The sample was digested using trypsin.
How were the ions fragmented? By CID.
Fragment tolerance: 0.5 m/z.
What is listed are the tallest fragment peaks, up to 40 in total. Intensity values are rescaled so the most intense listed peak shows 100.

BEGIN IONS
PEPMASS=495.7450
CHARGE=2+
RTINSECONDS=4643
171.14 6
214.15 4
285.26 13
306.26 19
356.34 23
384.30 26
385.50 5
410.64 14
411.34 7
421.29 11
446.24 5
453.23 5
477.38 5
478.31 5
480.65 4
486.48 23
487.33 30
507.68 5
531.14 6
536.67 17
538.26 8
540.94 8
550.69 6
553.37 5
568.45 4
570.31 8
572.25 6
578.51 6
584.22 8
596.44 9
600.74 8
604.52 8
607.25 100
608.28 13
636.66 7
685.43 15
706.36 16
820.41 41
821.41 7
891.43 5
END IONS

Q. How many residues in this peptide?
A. Residue count: 8.

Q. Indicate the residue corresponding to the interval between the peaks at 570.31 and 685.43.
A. Difference 115.12, in line with aspartate (D) (residue mass 115.03).

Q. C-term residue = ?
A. Arginine, symbol R.

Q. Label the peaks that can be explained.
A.
| m/z | ion |
|---|---|
| 607.25 | y_4+ |
| 820.41 | y_6+ |
| 384.30 | b_4+ |
| 306.26 | y_2+ |
| 706.36 | y_5+ |
| 685.43 | b_6+ |
| 410.64 | y_6++ |
| 285.26 | b_3+ |
| 608.28 | y_4+ 13C |
| 421.29 | y_3+ |
| 570.31 | b_5+ |
| 821.41 | y_6+ 13C |
| 171.14 | b_2+ |
| 553.37 | b_5-NH3+ |
| 891.43 | y_7+ |
| 446.24 | y_7++ |
| 385.50 | b_4+ 13C |

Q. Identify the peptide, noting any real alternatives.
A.
- VANVWDMR, 0.99

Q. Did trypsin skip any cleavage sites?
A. Zero missed sites.